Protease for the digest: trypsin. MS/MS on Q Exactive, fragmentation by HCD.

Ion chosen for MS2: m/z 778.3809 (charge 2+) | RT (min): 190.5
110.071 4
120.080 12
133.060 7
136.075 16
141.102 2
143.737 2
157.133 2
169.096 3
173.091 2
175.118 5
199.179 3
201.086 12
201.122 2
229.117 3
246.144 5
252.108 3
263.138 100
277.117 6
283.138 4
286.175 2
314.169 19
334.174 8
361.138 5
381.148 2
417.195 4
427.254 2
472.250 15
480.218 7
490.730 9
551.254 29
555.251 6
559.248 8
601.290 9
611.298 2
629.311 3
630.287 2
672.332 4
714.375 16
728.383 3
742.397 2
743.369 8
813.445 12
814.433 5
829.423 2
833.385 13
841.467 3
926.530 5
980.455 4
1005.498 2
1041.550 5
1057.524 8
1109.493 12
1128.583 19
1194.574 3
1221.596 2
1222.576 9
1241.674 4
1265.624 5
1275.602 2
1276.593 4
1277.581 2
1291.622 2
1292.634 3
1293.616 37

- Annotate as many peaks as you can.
  y2 +PF 263.138; y3 +A 334.174; y9 1005.498; b2 +HN 252.108; b3 +E 381.148; b4 +V 480.218; b5 +A 551.254; b8 +PGQ 833.385; b8²⁺ 417.195; b9 +F 980.455; b9²⁺ 490.730; b10 +E 1109.493; b10²⁺ 555.251; b11 +I 1222.576; b12 +A 1293.616; b12-H2O 1275.602; b12-NH3 1276.593; a12 1265.624; AP-CO internal 141.102; AP internal 169.096; EV-CO internal 201.122; EV internal 229.117; FE internal 277.117; PGQ internal 283.138; EIA internal 314.169; PGQFE internal 559.248; PGQFEI internal 672.332; H immonium 110.071; F immonium 120.080

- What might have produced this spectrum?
  - HNEVAPGQFEIAPF: almost certain

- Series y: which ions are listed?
  y2, y3 and y9.

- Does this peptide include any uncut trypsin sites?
  None were missed.